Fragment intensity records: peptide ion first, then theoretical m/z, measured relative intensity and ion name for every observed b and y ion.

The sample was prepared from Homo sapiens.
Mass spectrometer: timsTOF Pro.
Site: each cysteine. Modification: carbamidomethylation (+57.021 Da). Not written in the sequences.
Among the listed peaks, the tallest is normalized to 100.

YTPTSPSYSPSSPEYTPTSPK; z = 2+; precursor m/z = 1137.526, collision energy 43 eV
529.298(67%)(y5) 550.251(100%)(b5) 630.346(86%)(y6)
734.336(48%)(b7) 793.409(83%)(y7) 897.399(18%)(b8)
984.431(48%)(b9) 1255.548(51%)(b12) 1290.621(79%)(y12)

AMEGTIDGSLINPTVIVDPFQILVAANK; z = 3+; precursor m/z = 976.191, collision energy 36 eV
403.230(100%)(y4) 502.298(53%)(y5) 550.827(47%)(y10++)
603.281(39%)(b6) 608.340(92%)(y11++) 1202.572(55%)(b12)
1215.673(26%)(y11)

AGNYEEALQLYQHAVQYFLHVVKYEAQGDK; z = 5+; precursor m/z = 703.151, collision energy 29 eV
535.215(66%)(b5) 637.330(100%)(y11++) 664.257(48%)(b6)
735.294(88%)(b7) 938.458(21%)(y8) 998.020(94%)(y17++)
1136.595(71%)(y10)

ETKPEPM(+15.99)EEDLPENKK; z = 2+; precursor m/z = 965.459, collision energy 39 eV
359.193(100%)(b3) 389.251(7%)(y3) 615.346(39%)(y5)
1202.488(40%)(b10) 1345.630(27%)(y11)

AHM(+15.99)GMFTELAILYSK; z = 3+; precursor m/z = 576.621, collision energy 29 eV
234.145(69%)(y2) 356.139(42%)(b3) 397.208(41%)(y3)
413.160(13%)(b4) 461.183(70%)(b8++) 510.292(95%)(y4)
544.201(33%)(b5) 623.376(52%)(y5) 686.863(26%)(y12++)
691.269(32%)(b6) 694.413(82%)(y6) 792.317(53%)(b7)
807.497(44%)(y7) 921.359(100%)(b8) 936.540(46%)(y8)
1034.443(39%)(b9) 1037.588(57%)(y9) 1105.480(72%)(b10)

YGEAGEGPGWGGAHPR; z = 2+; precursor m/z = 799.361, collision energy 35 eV
272.172(64%)(y2) 350.135(67%)(b3) 421.172(51%)(b4)
480.268(42%)(y4) 537.289(80%)(y5) 594.311(100%)(y6)
607.236(42%)(b6) 664.257(73%)(b7) 761.310(46%)(b8)
780.390(34%)(y7) 818.332(46%)(b9) 837.411(79%)(y8)
934.464(70%)(y9) 991.486(76%)(y10) 1004.411(8%)(b10)
1120.528(34%)(y11) 1177.550(33%)(y12)

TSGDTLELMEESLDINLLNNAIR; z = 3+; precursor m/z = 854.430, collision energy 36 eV
462.183(34%)(b5) 473.283(52%)(y4) 575.267(47%)(b6)
587.326(100%)(y5) 700.410(40%)(y6) 704.310(47%)(b7)
813.494(37%)(y7) 817.394(11%)(b8) 927.537(32%)(y8)
948.434(30%)(b9)

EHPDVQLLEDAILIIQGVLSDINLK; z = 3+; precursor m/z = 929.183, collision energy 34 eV
260.197(82%)(y2) 374.240(62%)(y3) 487.324(51%)(y4)
588.780(76%)(b10++) 600.353(54%)(y11++) 602.351(49%)(y5)
624.299(95%)(b11++) 656.895(100%)(y12++) 680.841(71%)(b12++)
689.383(17%)(y6) 706.315(49%)(b6) 737.383(41%)(b13++)
769.979(40%)(y14++) 793.925(47%)(b14++) 802.467(92%)(y7)
850.467(44%)(b15++) 901.535(79%)(y8) 914.496(61%)(b16++)
927.533(59%)(y17++) 932.484(44%)(b8) 943.007(74%)(b17++)
958.557(43%)(y9) 992.541(69%)(b18++) 1049.083(22%)(b19++)
1061.526(32%)(b9) 1086.615(54%)(y10) 1092.599(60%)(b20++)
1199.699(14%)(y11) 1247.590(53%)(b11)

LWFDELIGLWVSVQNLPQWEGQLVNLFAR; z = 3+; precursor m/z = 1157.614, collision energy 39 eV
246.156(26%)(y2) 620.352(100%)(y5) 719.420(10%)(y6)
779.412(70%)(y13++) 804.393(43%)(b6) 832.504(31%)(y7)
835.954(42%)(y14++) 892.976(60%)(y15++) 917.477(25%)(b7)
957.005(26%)(y16++) 960.562(11%)(y8) 974.498(38%)(b8)
1006.539(29%)(y17++) 1017.584(26%)(y9) 1050.055(34%)(y18++)
1087.582(21%)(b9) 1099.589(58%)(y19++) 1192.629(50%)(y20++)
1273.662(24%)(b10) 1277.682(43%)(y22++) 1372.730(4%)(b11)
1558.830(18%)(b13)